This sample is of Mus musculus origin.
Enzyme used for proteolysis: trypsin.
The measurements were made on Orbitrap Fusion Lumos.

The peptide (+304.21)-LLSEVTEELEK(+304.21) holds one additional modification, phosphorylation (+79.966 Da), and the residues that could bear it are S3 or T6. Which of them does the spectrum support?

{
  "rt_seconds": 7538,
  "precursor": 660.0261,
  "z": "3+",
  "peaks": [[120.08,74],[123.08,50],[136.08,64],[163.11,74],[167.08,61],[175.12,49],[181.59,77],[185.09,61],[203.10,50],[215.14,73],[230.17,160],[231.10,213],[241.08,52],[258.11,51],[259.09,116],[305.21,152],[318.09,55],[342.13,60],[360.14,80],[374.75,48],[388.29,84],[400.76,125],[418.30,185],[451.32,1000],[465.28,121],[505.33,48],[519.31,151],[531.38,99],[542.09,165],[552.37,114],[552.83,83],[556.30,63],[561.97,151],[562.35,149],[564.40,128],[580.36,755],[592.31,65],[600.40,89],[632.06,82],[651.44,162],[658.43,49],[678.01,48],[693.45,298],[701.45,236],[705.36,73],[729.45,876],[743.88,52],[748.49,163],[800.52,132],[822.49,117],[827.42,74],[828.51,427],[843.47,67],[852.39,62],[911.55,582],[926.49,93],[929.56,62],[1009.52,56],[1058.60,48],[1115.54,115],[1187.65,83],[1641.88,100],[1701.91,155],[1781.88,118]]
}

There is a fit between b4 at 827.42 and b5 at 926.49 and S3, and none between b4 at 827.42 and b5 at 926.49 and T6. S3 carries the modification: (+304.21)-LLS(+79.97)EVTEELEK(+304.21).

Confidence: firm
Matched peaks: 203.10 is internal TE-CO, 231.10 is internal TE, 241.08 is internal EE-H2O, 259.09 is internal EE, 305.21 is cleaved tag, 342.13 is internal TEE-H2O, 360.14 is internal TEE, 418.30 is b1, 451.32 is y1, 531.38 is b2, 562.35 is y2-H2O, 580.36 is y2, 600.40 is b3-H3PO4, 693.45 is y3, 729.45 is b4-H3PO4, 822.49 is y4, 827.42 is b4, 828.51 is b5-H3PO4, 926.49 is b5, 929.56 is b6-H3PO4, 1009.52 is b6-H2O, 1058.60 is b7-H3PO4, 1187.65 is b8-H3PO4